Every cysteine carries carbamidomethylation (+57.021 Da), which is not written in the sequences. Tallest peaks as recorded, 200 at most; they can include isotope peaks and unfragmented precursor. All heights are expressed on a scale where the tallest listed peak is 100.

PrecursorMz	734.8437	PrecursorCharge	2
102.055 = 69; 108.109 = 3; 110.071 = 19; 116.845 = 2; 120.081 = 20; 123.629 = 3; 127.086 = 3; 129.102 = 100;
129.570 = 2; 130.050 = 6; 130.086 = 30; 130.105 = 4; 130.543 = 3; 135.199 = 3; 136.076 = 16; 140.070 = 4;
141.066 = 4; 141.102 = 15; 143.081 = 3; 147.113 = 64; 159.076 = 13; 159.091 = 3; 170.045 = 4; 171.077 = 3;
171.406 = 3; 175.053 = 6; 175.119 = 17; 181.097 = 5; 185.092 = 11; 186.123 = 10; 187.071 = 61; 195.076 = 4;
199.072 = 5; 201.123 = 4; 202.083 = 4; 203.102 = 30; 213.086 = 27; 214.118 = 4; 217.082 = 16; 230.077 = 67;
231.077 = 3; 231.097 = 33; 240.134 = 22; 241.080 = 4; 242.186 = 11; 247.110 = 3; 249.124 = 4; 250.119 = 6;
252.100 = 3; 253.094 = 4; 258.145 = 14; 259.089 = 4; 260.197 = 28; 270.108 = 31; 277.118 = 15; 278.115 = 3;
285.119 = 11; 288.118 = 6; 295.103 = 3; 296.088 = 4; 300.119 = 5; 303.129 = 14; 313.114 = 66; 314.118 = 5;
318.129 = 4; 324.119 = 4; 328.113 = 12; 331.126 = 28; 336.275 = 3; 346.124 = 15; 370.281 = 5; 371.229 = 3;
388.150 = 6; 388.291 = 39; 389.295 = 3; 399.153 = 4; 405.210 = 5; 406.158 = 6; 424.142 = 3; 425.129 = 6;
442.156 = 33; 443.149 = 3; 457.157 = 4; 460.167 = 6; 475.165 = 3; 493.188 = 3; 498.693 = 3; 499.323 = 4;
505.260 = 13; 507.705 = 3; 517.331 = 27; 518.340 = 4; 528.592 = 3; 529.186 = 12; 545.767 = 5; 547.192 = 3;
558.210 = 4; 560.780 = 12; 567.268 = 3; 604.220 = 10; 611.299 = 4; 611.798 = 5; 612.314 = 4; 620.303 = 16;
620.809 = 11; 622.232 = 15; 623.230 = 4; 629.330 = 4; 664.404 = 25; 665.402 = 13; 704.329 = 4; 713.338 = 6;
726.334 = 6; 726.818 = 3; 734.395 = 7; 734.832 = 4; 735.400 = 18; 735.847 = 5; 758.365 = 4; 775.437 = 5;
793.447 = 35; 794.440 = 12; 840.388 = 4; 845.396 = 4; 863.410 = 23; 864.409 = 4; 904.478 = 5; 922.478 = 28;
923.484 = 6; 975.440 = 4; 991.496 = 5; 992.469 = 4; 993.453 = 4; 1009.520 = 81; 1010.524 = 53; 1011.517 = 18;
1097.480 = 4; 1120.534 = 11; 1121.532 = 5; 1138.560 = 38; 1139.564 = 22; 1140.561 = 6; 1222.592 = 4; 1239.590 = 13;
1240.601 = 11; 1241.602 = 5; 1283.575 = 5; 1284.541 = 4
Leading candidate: (+43.01)-GETESEEFEKLK
Posterior probability: 0.99
Not ruled out: none close
Elemental formula: C62H97N15O26; Theoretical neutral mass: 1467.6729 Da; Taxon: Homo sapiens; Order not shown by the fragments: G1-E2
Fragment ions: Imm-E = 102.055; Imm-F = 120.081; y1-H2O = 129.102; y1-NH3 = 130.086; y1 = 147.113; internal ES-H2O = 199.072; a2 = 202.083; internal ET-CO = 203.102; internal ET-H2O = 213.086; internal ES = 217.082; b2 = 230.077; internal ET = 231.097; internal EK-H2O = 240.134; y2-H2O = 242.186; internal EF-CO = 249.124; internal EK = 258.145; y2 = 260.197; internal EF = 277.118; internal TES-H2O = 300.119; a3 = 303.129; b3-H2O = 313.114; b3-H2O iso1 = 314.118; internal TES = 318.129; internal ESE-H2O = 328.113; b3 = 331.126; internal ESE = 346.124; y3-H2O = 370.281; internal EKL = 371.229; internal EEF-H2O = 388.150; y3 = 388.291; y3 iso1 = 389.295; internal FEK = 405.210; internal EEF = 406.158; b4-H2O = 442.156; b4 = 460.167; internal ESEE = 475.165; y4-H2O = 499.323; y8(2+) = 505.260; y4 = 517.331; y4 iso1 = 518.340; b5-H2O = 529.186; b5 = 547.192; y9-H2O(2+) = 560.780; y10-H2O(2+) = 611.299; y10-NH3(2+) = 611.798; y10(2+) = 620.303; y10(2+) iso1 = 620.809; y5 = 664.404; y5 iso1 = 665.402; prec-NH3(2+) = 726.334; y6-H2O = 775.437; y6 = 793.447; y7-H2O = 904.478; y7 = 922.478; y7 iso1 = 923.484; y8-H2O = 991.496; y8 = 1009.520; y8 iso1 = 1010.524; y9-H2O = 1120.534; y9-H2O iso1 = 1121.532; y9 = 1138.560; y9 iso1 = 1139.564; y9 iso2 = 1140.561; y10-NH3 = 1222.592; y10 = 1239.590; y10 iso1 = 1240.601; y10 iso2 = 1241.602

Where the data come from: Organism of origin: Homo sapiens. Proteolysis was carried out with trypsin. Acquired with HCD fragmentation.